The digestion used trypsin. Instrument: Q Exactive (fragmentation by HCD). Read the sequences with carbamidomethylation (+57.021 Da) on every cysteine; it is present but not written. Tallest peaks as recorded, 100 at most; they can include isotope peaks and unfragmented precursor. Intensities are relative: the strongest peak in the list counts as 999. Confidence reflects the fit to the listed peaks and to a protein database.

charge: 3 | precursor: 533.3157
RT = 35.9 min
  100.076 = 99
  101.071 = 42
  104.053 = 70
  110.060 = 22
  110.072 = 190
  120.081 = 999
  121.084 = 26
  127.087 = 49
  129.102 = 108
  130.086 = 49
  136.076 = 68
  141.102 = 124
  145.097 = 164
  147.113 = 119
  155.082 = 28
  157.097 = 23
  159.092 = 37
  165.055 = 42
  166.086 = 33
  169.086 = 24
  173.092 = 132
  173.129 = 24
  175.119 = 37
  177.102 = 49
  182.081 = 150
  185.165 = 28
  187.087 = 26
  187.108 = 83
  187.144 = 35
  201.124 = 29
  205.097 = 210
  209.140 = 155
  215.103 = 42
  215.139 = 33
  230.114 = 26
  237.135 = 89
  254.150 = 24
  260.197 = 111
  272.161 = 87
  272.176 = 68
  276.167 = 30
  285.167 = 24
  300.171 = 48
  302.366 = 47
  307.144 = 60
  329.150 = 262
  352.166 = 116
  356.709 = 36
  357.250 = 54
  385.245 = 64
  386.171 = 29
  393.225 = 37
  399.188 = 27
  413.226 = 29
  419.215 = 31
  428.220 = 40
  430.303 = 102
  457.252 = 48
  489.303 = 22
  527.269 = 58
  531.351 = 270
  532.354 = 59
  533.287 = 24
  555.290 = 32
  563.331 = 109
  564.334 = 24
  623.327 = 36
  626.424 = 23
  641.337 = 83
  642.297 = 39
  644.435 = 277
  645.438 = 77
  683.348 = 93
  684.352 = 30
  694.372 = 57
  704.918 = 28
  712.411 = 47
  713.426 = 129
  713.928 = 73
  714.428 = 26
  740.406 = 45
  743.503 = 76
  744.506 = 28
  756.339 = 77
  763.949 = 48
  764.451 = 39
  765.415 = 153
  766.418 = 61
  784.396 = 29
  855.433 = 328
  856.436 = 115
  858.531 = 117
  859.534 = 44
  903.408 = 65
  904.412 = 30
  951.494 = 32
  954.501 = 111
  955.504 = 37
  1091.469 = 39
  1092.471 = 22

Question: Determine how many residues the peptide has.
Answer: Its length is 15 residues.

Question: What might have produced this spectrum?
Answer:
- ATQRPSVDVLTGLIK: 0.99

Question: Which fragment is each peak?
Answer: 101.071 -> immonium Q, 129.102 -> y1-18, 130.086 -> y1-17, 145.097 -> a2, 147.113 -> y1, 155.082 -> b2-18, 173.092 -> b2, 187.144 -> y3^2, 254.150 -> LTG-18 internal, 260.197 -> y2, 272.161 -> LTG internal, 385.245 -> LTGL internal, 399.188 -> PSVD internal, 419.215 -> b8-18^2, 428.220 -> b8^2, 430.303 -> y4, 457.252 -> b4, 531.351 -> y5, 532.354 -> y5 M+1, 623.327 -> b6-18, 626.424 -> y6-18, 641.337 -> b6, 644.435 -> y6, 645.438 -> y6 M+1, 704.918 -> y13-17^2, 712.411 -> a7, 713.426 -> y13^2, 713.928 -> y13^2 M+1, 714.428 -> y13^2 M+2, 740.406 -> b7, 743.503 -> y7, 744.506 -> y7 M+1, 763.949 -> y14^2, 764.451 -> y14^2 M+1, 855.433 -> b8, 856.436 -> b8 M+1, 858.531 -> y8, 859.534 -> y8 M+1, 954.501 -> b9, 955.504 -> b9 M+1

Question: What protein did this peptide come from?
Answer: DNA translocase FtsK (JBJ86_14875, A0A129WBF9), residues 615 to 629 (not unique: other genes encoding it, 4).